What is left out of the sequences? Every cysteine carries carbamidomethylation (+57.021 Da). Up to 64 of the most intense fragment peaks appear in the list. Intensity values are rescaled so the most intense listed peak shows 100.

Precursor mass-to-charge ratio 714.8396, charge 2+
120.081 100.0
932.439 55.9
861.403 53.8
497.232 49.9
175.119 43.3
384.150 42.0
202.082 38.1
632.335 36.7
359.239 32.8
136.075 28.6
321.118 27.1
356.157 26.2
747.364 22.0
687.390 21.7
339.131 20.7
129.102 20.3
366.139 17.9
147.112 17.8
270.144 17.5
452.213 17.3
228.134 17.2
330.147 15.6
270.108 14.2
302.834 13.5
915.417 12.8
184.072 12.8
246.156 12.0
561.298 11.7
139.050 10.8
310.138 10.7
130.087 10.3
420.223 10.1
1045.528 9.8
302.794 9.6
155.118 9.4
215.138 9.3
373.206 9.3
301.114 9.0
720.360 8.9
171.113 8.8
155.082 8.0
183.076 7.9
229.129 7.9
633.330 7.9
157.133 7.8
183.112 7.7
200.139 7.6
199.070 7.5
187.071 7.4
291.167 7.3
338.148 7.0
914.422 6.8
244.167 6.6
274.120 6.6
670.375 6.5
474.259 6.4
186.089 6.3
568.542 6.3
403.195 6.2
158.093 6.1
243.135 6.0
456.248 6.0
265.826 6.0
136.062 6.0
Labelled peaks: y9 932.44, y8 861.40, b5 497.23, y1 175.12, b4 384.15, int. SN 202.08, y6 632.34, y3 359.24, a4 356.16, y7 747.36, b4-H2O 366.14, int. NL 228.13, b3 270.11, y9-NH3 915.42, int. SN-H2O 184.07, y2 246.16, y5 561.30, y10 1045.53, int. AND 301.11, a2 155.08, b2 183.08, y2-NH3 229.13, int. NL-CO 200.14, int. DA 187.07, y9-H2O 914.42, int. AN 186.09, y1-NH3 158.09
Peptide matches:
1. (-17.03)-QASNLANDASDIAR	99%
Modifications: cyclisation to pyroglutamate on the N-terminus
Calculated monoisotopic mass: 1427.6641 Da
Error: +0.4 ppm
Intensity explained: 53%
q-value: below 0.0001
Source protein: Methyl-accepting chemotaxis protein (PMI1666, B4EYQ1)
Protein positions: 328-341
Taxon: Proteus mirabilis
Observed mass: 1427.665 Da

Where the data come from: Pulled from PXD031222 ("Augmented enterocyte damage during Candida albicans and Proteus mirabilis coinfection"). Species in the dataset: Candida albicans and Proteus mirabilis HI4320. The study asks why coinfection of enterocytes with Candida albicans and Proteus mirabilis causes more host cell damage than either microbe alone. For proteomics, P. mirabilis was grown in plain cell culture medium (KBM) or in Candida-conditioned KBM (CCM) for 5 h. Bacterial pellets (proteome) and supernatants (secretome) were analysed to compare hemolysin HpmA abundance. Conditions of this sample: strain: HI4320; medium: KBM cell culture medium; treatment: none (unconditioned medium); time: 5 h. Protease used: trypsin. The instrument used was Q Exactive HF.